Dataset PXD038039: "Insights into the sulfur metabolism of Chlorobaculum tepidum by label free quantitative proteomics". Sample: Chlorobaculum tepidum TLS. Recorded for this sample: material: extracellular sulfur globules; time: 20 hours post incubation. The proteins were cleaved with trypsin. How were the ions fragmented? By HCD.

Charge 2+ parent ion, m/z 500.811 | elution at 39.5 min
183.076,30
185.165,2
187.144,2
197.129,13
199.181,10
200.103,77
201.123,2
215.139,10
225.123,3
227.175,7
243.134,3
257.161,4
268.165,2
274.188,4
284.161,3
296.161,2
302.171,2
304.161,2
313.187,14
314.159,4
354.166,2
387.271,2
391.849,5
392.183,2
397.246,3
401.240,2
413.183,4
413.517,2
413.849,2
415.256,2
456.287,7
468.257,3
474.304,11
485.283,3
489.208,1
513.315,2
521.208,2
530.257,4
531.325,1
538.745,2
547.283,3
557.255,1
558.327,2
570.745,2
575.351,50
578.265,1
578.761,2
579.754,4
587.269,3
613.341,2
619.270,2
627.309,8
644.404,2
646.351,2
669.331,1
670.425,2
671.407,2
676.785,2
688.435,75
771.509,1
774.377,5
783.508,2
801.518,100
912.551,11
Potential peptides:
1. AQIITSLVR, probability 99%
Molecular formula: C44H81N13O13
Calculated monoisotopic mass: 999.6077 Da
Backbone bonds with an ion: 6 of 8
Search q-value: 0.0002
Species: Chlorobaculum tepidum
Marked peaks: 274.188 y(2), 387.271 y(3), 474.304 y(4), 575.351 y(5), 688.435 y(6), 801.518 y(7), 200.103 b(2), 313.187 b(3), 257.161 y(2)-NH3, 558.327 y(5)-NH3, 670.425 y(6)-H2O, 671.407 y(6)-NH3, 783.508 y(7)-H2O, 912.551 y(8)-NH3, 183.076 b(2)-NH3, 296.161 b(3)-NH3, 187.144 int(IT-CO), 197.129 int(IT-H2O), 199.181 int(II-CO), 201.123 int(SL), 215.139 int(IT), 227.175 int(II), 284.161 int(ITS-H2O), 302.171 int(ITS), 401.240 int(TSLV), 415.256 int(IITS)